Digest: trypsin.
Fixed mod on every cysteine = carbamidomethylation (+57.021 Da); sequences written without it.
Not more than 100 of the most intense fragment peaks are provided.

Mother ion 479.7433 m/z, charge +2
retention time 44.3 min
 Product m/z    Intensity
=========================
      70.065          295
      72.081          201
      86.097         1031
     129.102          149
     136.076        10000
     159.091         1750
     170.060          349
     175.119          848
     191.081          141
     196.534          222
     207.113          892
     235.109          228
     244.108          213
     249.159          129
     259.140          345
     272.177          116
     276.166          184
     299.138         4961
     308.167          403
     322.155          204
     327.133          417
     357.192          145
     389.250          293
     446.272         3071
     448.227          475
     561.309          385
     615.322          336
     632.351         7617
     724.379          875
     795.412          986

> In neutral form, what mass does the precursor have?
First m/z − 1.00728, then × 2: 957.472 Da.

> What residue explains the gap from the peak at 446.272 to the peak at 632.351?
Observed 186.079, residue mass 186.079, matched to tryptophan (W).

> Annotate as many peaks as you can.
y1 +R	175.12
y2 +T	276.17
y3 +L	389.25
y4 +G	446.27
y5 +W	632.35
y6 +Y	795.41
b2 +YY	327.13
y2-NH3	259.14
y5-NH3	615.32
y5-NH3++	308.17
a2	299.14
WG internal	244.11
WGL internal	357.19
immonium L/I	86.10
immonium Y	136.08
immonium W	159.09

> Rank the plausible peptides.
{"YYWGLTR": "99%"}

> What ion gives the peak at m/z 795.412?
The ion y6 gives the peak at m/z 795.412; it corresponds to the last 6 residues (YWGLTR), charge 1+.